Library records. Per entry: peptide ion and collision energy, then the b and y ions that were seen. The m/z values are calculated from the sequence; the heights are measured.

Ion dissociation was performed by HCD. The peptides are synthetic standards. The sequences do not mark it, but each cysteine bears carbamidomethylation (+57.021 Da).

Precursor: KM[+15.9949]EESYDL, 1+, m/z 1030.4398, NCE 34
247.129 28 y2
276.138 100 b2
405.180 69 b3
410.192 38 y3
497.224 24 y4
534.223 82 b4
621.255 49 b5
626.267 12 y5
755.309 15 y6
784.318 67 b6
899.345 95 b7

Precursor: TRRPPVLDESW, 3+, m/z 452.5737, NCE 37
205.097 38 y1
292.129 8 y2
354.219 9 b6(2+)
410.761 8 b7(2+)
468.275 100 b8(2+)
532.796 24 b9(2+)
576.312 8 b10(2+)

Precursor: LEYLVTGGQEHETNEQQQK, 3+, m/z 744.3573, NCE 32
147.113 19 y1
243.134 100 b2
275.171 12 y2
406.197 64 b3
519.281 12 b4
531.289 10 y4
571.265 9 y9(2+)
728.327 17 y12(2+)
756.837 40 y13(2+)
807.361 84 y14(2+)
856.895 70 y15(2+)
875.422 17 y7
913.437 41 y16(2+)
994.969 36 y17(2+)
1004.464 15 y8
1059.490 8 y18(2+)
1141.523 18 y9

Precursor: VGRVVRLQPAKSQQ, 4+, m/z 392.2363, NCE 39
147.076 38 y1
157.097 4 b2
260.845 4 b7(3+)
313.198 16 b3
334.222 70 b6(2+)
390.764 22 b7(2+)
412.267 12 b4
431.270 10 b12(3+)
454.793 100 b8(2+)
490.262 8 y4
503.319 17 b9(2+)
511.335 9 b5
538.838 53 b10(2+)
602.885 17 b11(2+)
627.370 3 y11(2+)
780.520 6 b7
1076.669 3 b10

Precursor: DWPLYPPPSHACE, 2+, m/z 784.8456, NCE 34
148.060 6 y1
302.114 31 b2
308.091 3 y2
399.166 29 y7(2+)
399.166 29 b3
447.692 9 y8(2+)
512.250 8 b4
516.187 5 y4
529.224 1 y9(2+)
603.219 3 y5
675.314 3 b5
700.272 18 y6
797.325 59 y7
894.377 100 y8
1057.441 10 y9
1267.578 1 y11

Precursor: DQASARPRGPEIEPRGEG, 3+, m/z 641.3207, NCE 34
205.082 1 y2
244.093 67 b2
258.132 1 y5(2+)
262.103 2 y3
315.130 11 b3
402.162 2 b4
418.204 1 y4
441.731 17 b8(2+)
470.241 8 b9(2+)
492.243 2 y9(2+)
515.257 100 y5
518.768 2 b10(2+)
520.754 1 y10(2+)
583.289 36 b11(2+)
629.300 8 b6
639.831 10 b12(2+)
644.300 9 y6
647.331 44 y12(2+)
704.352 71 b13(2+)
725.381 1 y13(2+)
752.879 11 b14(2+)
757.384 14 y7
760.900 1 y14(2+)
804.416 4 y15(2+)
839.935 6 y16(2+)
886.427 2 y8
983.479 4 y9
1040.501 7 y10

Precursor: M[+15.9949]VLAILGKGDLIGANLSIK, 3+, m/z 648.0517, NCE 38
147.113 51 y1
247.111 80 b2
260.197 28 y2
347.229 39 y3
360.195 71 b3
431.232 20 b4
460.313 21 y4
544.316 12 b5
574.356 22 y5
614.867 11 y12(2+)
643.377 20 y13(2+)
645.393 16 y6
699.919 24 y14(2+)
702.414 100 y7
815.499 52 y8
848.522 11 y17(2+)
928.583 11 y9
1043.609 8 y10
1100.631 46 y11
1285.747 19 y13

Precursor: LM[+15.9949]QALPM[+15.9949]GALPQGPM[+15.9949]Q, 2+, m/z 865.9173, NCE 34
147.076 15 y1
261.127 18 b2
294.112 11 y2
389.185 32 b3
391.165 42 y3
448.186 39 y4
460.222 56 b4
573.307 16 b5
576.245 4 y5
670.359 3 b6
673.297 100 y6
786.381 11 y7
857.419 2 y8
874.416 3 b8
914.440 2 y9
945.453 10 b9
1058.537 8 b10
1158.528 10 y11

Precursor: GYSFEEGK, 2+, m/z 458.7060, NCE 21
147.113 1 y1
204.134 5 y2
221.092 22 b2
305.148 1 y5(2+)
308.124 5 b3
333.177 3 y3
348.664 5 y6(2+)
430.195 3 y7(2+)
455.193 1 b4
462.219 9 y4
584.235 1 b5
609.288 16 y5
696.320 100 y6
713.278 1 b6